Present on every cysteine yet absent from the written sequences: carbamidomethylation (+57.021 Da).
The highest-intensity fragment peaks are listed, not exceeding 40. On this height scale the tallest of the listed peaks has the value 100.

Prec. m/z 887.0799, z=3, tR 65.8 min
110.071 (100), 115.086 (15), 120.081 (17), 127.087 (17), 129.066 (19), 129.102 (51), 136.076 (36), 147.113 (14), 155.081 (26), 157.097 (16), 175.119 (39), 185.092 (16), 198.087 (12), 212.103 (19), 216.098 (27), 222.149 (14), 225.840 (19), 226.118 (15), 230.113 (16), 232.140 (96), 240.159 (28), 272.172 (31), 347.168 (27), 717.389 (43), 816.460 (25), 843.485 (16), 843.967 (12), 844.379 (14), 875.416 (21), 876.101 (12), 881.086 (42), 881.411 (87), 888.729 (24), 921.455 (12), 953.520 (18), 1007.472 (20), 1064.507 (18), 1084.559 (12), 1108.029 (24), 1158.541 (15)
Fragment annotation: 110.071: imm H; 129.066: int. GA; 129.102: int. VG-CO; 157.097: int. VG; 175.119: y1; 198.087: int. TN-H2O; 212.103: int. GAT-H2O; 216.098: int. TN; 230.113: int. GAT; 232.140: y2; 347.168: y3; 717.389: y7; 816.460: y8; 881.086: prec-H2O+++; 881.411: prec-NH3+++; 953.520: y9; 1084.559: y10
First choice: RGATNTSNGDTKENEMHVGSLLN(deam)GR
ID confidence: 0.90
PTMs: deamidation on N23 | Elemental formula: C105H175N37O42S | Precursor mass error: -8.9 ppm | Bonds covered: 7 of 24 | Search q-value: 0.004 | Observed mass: 2658.218 Da

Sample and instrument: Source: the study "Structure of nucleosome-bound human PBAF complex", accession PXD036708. The sample is from Homo sapiens. Experimental condition: strain: Expi293F; material: purified recombinant PBAF complex bound to acetylated nucleosome; treatment: DSS cross-linking with ADP-BeF3. The sample was digested using trypsin. Note that the data were acquired on Q Exactive with HCD fragmentation.